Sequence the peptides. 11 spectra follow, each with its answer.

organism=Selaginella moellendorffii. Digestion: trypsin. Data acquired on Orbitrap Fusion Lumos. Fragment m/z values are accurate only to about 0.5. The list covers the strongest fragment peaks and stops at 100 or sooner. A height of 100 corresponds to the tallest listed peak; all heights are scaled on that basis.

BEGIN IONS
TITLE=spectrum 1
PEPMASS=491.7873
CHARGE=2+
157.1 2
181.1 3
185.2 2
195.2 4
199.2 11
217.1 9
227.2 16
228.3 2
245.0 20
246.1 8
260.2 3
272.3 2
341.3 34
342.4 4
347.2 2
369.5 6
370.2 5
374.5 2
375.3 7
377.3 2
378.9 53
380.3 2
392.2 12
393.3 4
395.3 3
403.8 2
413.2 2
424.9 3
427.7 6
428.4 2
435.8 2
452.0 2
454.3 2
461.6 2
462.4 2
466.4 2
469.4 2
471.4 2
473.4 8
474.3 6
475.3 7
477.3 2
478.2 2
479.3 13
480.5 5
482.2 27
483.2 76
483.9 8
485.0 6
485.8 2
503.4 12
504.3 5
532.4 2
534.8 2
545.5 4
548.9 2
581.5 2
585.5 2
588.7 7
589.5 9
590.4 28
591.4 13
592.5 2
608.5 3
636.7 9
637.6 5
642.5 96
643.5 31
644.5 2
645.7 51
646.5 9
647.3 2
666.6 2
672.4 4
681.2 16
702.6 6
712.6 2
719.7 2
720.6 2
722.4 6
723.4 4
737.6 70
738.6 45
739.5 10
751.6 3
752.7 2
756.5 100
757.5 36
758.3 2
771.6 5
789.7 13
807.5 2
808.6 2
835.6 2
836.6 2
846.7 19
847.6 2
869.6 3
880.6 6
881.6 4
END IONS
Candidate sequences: {"LLNPGLEAR": "99%"}
Identified fragments: y7 756.5; y6 642.5; precursor-H2O++ 483.2; b7 737.6; y7++ 378.9; y7 iso1 757.5; b3 341.3; y6 iso1 643.5; b6-H2O 590.4; y4++ 245.0; b2 227.2; b6-H2O iso1 591.4; a2 199.2; y3 375.3; y5 545.5; b6 608.5; y8 869.6; b7-NH3 720.6; b8 808.6

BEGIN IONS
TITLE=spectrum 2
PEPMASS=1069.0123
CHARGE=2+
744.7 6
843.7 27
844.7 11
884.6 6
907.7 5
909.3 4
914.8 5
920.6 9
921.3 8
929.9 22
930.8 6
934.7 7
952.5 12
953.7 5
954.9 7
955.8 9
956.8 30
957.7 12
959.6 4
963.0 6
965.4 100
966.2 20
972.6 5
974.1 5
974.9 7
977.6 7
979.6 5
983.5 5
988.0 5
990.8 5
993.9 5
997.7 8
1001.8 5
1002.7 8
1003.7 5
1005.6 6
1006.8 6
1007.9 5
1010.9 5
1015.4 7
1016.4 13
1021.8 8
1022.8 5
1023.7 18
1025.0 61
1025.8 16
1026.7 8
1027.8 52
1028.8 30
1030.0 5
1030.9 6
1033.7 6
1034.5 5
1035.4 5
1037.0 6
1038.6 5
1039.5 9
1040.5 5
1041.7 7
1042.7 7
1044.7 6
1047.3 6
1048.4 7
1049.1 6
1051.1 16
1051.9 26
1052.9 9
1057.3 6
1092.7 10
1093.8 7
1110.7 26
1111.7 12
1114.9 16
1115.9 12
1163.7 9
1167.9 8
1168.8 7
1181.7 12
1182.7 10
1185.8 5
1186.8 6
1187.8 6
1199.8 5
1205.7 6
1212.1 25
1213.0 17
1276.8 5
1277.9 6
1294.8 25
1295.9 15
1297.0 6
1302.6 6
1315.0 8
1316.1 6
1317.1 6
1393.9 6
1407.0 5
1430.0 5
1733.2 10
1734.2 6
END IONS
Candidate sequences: {"AGYLPELVLASAEDDETTATA": "90%"}
Identified fragments: b10 1027.8; b9 956.8; b10 iso1 1028.8; b8 843.7; y11 1110.7; y13 1294.8; y10 1023.7; b11 1114.9; y13 iso1 1295.9; y11 iso1 1111.7; y9 952.5; y12 1181.7; b9 iso1 957.7; b11 iso1 1115.9; b8 iso1 844.7; y17 1733.2; y12 iso1 1182.7; y11-H2O 1092.7; y12-H2O 1163.7; b12-H2O 1167.9; b13 1315.0; b12-H2O iso1 1168.8; y11-H2O iso1 1093.8; b13 iso1 1316.1; y17 iso1 1734.2; b7 744.7; y14 1393.9; y10-H2O 1005.6; y13-H2O 1276.8; b14 1430.0; b12 1185.8

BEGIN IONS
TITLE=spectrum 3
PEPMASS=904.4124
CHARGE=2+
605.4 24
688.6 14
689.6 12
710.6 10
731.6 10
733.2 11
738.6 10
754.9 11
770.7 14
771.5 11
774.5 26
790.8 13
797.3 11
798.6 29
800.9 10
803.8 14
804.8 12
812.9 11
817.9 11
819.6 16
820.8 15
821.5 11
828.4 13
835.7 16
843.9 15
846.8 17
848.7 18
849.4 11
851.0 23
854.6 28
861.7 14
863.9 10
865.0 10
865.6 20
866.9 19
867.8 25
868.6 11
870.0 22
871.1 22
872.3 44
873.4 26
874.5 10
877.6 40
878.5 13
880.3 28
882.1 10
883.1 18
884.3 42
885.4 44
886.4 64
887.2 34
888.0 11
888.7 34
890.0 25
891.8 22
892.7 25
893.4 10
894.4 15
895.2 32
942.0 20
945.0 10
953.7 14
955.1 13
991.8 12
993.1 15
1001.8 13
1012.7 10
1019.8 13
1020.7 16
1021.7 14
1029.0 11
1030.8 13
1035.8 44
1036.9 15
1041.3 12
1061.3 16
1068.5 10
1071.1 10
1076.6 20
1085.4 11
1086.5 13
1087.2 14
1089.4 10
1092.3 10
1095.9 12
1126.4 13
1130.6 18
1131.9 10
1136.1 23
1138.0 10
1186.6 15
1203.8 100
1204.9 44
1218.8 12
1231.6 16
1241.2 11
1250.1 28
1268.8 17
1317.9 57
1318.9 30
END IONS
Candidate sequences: {"TM(ox)EINPDNSIMEELR": "90%"}
Identified fragments: y10 1203.8; y11 1317.9; y10 iso1 1204.9; y7 877.6; precursor-H2O++ 895.2; y11 iso1 1318.9; b5 605.4; y7 iso1 878.5

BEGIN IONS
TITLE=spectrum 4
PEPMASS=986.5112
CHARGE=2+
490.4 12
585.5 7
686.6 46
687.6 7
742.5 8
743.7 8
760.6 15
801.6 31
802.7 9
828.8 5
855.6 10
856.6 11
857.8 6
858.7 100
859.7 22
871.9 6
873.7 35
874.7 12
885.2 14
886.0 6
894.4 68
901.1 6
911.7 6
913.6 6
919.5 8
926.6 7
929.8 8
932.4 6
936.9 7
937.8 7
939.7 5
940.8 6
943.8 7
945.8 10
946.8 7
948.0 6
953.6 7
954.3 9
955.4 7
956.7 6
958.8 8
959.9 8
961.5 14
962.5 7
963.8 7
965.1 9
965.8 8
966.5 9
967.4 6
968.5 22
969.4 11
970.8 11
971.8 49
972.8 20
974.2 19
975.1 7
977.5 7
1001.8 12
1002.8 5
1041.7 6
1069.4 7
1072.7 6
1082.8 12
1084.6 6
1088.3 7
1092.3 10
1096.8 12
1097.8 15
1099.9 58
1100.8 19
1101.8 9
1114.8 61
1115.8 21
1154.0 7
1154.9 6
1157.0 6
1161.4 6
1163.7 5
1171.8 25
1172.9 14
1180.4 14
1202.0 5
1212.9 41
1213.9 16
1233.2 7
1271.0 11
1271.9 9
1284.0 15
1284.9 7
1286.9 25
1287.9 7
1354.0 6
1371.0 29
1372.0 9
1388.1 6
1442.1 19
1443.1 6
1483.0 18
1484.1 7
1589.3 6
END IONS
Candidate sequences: {"ANPTFASAIQIGDPVSIDR": "99%"}
Identified fragments: y8 858.7; y17++ 894.4; b11 1114.8; y10 1099.9; y9 971.8; y6 686.6; y11 1212.9; b9 873.7; y7 801.6; y13 1371.0; b13 1286.9; b12 1171.8; y8 iso1 859.7; b11 iso1 1115.8; y9 iso1 972.8; y10 iso1 1100.8; y14 1442.1; b15 1483.0; y11 iso1 1213.9; y12 1284.0; b8 760.6; b11-NH3 1097.8; b12 iso1 1172.9; b11-H2O 1096.8; y10-NH3 1082.8; b10 1001.8; b9 iso1 874.7; y4 490.4; b9-NH3 856.6; b9-H2O 855.6; y13 iso1 1372.0; y7 iso1 802.7; b8-H2O 742.5; y6 iso1 687.6; y12 iso1 1284.9; b13 iso1 1287.9; b6-NH3 585.5; b15 iso1 1484.1; y13-NH3 1354.0; y14 iso1 1443.1; b9-NH3 iso1 857.8; b10 iso1 1002.8

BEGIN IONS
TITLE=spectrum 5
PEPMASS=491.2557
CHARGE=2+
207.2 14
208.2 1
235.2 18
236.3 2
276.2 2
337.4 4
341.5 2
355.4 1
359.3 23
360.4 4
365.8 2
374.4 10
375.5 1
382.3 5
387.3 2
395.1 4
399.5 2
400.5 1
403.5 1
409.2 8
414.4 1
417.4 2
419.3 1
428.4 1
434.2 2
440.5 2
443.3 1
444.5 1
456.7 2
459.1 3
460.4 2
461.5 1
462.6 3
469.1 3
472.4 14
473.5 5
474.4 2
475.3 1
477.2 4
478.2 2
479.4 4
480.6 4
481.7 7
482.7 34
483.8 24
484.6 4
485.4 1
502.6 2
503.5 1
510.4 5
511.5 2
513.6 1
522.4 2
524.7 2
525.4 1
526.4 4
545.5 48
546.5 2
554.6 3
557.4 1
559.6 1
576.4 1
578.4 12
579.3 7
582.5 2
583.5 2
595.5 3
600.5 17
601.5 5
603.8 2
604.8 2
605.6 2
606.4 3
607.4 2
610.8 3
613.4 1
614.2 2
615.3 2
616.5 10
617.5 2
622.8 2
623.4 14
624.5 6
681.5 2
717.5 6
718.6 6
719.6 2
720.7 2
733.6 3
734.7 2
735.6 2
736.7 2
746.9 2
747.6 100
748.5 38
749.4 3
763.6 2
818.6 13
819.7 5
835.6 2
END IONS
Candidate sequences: {"YAFQIPDK": "99%"}
Identified fragments: y6 747.6; y6 iso1 748.5; precursor-H2O++ 482.7; y3 359.3; b2 235.2; y5 600.5; b5 623.4; y4 472.4; a2 207.2; y7 818.6; y6++ 374.4; b5 iso1 624.5; y7 iso1 819.7; y4 iso1 473.5; y5 iso1 601.5; b4 510.4; b3 382.3; y3 iso1 360.4; b5-NH3 606.4; y5-NH3 583.5; y5-H2O 582.5; b4 iso1 511.5

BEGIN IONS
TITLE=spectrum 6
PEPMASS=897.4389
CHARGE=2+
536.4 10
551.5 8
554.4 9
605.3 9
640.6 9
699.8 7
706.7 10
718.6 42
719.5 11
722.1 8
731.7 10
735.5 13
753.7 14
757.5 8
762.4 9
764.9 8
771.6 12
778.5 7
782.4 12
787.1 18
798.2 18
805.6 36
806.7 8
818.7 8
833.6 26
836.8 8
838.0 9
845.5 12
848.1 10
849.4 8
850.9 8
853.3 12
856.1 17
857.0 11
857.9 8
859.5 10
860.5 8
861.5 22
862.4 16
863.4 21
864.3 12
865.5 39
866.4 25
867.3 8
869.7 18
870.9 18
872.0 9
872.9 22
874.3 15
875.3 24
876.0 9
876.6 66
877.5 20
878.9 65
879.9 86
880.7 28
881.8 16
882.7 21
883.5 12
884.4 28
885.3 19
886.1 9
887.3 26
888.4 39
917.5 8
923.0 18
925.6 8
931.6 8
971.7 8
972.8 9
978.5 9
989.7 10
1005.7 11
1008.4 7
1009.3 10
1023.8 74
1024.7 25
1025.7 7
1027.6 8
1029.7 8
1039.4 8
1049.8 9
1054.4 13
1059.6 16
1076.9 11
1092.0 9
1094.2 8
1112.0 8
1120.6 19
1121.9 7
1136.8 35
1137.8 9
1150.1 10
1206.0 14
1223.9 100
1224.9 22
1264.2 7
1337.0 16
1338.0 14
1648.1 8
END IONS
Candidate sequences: {"GAANGSLSIM(ox)ASGTNEGLK": "99%"}
Identified fragments: y12 1223.9; y10 1023.8; y9 876.6; y7 718.6; precursor-H2O++ 888.4; y8 805.6; y11 1136.8; y17++ 833.6; y10 iso1 1024.7; y12 iso1 1224.9; y9 iso1 877.5; y16++ 798.2; y13 1337.0; y13 iso1 1338.0; b9-H2O 753.7; b9 771.6; y7 iso1 719.5; y10-H2O 1005.7; b11 989.7; b7-NH3 554.4; y11 iso1 1137.8; b8-H2O 640.6; y8 iso1 806.7; b18 or y17-H2O 1648.1; b11-H2O 971.7

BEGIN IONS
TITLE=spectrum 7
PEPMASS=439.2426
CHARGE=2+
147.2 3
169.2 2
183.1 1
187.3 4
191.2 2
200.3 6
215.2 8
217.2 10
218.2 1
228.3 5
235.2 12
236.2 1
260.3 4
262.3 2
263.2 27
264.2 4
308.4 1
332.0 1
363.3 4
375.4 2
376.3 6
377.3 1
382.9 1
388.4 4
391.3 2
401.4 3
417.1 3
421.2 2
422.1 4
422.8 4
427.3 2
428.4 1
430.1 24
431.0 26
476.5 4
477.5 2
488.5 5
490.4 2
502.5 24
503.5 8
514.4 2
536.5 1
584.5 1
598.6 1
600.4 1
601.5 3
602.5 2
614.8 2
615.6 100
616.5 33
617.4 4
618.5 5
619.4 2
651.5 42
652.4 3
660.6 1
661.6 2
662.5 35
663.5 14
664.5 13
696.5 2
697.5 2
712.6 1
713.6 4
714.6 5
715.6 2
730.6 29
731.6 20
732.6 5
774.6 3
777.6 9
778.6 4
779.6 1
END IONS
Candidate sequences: {"FDLNQIK": "99%"}
Identified fragments: y5 615.6; y5 iso1 616.5; y6 730.6; b2 263.2; y4 502.5; b6 731.6; a2 235.2; y4 iso1 503.5; b3 376.3; b6-NH3 714.6; b5 618.5; b6 iso1 732.6; y2 260.3; y3 388.4; y1 147.2; b6-NH3 iso1 715.6; b5 iso1 619.4; b3 iso1 377.3

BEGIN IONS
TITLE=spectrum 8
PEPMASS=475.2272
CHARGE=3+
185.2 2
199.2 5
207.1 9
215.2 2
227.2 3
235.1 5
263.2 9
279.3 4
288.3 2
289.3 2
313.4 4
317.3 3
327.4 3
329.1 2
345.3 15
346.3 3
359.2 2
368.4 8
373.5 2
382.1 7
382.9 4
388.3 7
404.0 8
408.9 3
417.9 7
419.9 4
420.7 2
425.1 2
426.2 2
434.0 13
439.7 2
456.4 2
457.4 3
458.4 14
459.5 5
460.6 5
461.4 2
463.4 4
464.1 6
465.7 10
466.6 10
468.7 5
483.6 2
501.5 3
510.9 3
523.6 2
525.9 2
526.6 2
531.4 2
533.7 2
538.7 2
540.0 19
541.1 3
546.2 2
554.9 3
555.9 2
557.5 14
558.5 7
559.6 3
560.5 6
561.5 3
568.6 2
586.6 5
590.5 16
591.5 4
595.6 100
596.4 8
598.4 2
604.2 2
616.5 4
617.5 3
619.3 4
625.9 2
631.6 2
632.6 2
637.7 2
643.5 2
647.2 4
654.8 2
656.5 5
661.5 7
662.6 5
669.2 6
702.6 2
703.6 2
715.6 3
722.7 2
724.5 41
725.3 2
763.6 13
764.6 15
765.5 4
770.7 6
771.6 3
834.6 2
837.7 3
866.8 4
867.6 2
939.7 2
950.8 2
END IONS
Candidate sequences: {"SFLHMFADADAAK": "99%"}
Identified fragments: y11++ 595.6; y6 590.5; y5-NH3 458.4; b6 763.6; b8-H2O++ 466.6; a2 207.1; y7 661.5; y5-NH3 iso1 459.5; b5 616.5; y6 iso1 591.5; b7 834.6

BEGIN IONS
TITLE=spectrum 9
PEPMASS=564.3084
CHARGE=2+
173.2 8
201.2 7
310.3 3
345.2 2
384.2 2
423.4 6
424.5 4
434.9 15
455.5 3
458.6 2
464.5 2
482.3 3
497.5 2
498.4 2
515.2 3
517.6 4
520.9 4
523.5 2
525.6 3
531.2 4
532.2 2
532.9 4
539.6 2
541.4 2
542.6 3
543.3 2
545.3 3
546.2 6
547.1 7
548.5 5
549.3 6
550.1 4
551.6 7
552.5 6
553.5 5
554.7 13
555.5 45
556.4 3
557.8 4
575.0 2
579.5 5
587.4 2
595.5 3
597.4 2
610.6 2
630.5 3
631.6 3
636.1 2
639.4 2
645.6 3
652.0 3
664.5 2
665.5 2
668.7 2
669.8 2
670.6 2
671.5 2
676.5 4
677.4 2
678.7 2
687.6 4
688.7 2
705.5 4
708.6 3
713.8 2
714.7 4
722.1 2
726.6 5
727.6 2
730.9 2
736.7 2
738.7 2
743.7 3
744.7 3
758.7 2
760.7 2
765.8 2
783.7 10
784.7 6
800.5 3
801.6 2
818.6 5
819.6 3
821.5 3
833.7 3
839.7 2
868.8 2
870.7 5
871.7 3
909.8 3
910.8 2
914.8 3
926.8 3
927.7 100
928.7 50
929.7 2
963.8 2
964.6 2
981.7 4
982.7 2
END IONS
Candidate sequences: {"SIGSGFGVLYK": "99%"}
Identified fragments: y9 927.7; y9 iso1 928.7; precursor-H2O++ 555.5; y7 783.7; a2 173.2; b2 201.2; y3 423.4; b6 549.3; y7 iso1 784.7; y8 870.7; y5 579.5; y6 726.6; b9 818.6; b8 705.5; b10 981.7; b9-H2O 800.5; y2 310.3; y8 iso1 871.7; b9 iso1 819.6; b10 iso1 982.7; b4 345.2; y6 iso1 727.6; b9-H2O iso1 801.6

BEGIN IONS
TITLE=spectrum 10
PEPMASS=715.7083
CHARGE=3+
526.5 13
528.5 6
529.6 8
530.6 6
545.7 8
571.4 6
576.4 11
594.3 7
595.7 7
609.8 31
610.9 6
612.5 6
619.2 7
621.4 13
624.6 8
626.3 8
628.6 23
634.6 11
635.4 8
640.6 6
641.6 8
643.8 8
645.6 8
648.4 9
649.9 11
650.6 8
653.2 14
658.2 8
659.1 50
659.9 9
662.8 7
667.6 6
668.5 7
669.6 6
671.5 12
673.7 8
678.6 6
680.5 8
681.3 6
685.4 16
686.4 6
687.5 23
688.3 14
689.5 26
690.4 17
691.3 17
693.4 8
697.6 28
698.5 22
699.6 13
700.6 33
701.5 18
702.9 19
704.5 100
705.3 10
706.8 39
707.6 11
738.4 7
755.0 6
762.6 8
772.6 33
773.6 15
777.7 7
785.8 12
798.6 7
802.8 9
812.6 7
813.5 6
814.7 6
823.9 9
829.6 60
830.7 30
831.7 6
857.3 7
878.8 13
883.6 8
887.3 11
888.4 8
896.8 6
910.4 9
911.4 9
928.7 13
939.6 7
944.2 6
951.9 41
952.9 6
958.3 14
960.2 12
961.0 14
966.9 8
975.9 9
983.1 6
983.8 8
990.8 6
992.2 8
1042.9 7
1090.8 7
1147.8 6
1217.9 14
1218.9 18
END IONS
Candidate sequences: {"ILYDAIGTLADAVGGDLNEPK": "90%"}
Identified fragments: y8 829.6; b13++ 659.1; b19++ 951.9; y7 772.6; y14++ 700.6; b12++ 609.8; y8 iso1 830.7; b6 689.5; b12 1217.9; y18++ 878.8; y9 928.7; y16++ 785.8; y19++ 960.2; b5 576.4; b18++ 887.3

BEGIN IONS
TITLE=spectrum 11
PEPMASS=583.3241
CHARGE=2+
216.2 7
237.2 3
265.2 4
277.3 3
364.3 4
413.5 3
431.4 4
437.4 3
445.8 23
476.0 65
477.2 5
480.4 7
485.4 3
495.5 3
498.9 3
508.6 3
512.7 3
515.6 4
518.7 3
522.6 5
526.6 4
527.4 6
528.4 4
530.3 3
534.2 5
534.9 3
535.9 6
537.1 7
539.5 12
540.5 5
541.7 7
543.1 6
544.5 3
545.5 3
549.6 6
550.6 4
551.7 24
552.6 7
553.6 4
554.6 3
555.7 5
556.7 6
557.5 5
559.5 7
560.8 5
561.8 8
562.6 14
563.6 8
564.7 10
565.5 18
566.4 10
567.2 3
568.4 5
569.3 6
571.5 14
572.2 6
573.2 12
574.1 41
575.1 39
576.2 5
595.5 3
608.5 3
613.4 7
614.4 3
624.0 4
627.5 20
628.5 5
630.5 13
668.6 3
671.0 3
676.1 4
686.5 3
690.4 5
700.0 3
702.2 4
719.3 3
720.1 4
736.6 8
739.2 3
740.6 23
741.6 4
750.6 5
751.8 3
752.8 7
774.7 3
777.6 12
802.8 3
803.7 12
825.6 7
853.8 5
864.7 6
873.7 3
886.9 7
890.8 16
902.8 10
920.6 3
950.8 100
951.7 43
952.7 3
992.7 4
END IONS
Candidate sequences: {"SKPLIFSM(ox)AR": "95%"}
Identified fragments: y8 950.8; y8++ 476.0; y8 iso1 951.7; precursor-H2O++ 574.1; y6 740.6; y5 627.5; b5 539.5; b8-H2O 902.8; b2 216.2; y4 480.4; y5 iso1 628.5; b5-NH3 522.6; b5 iso1 540.5; y6 iso1 741.6; b8 920.6; b6-H2O 668.6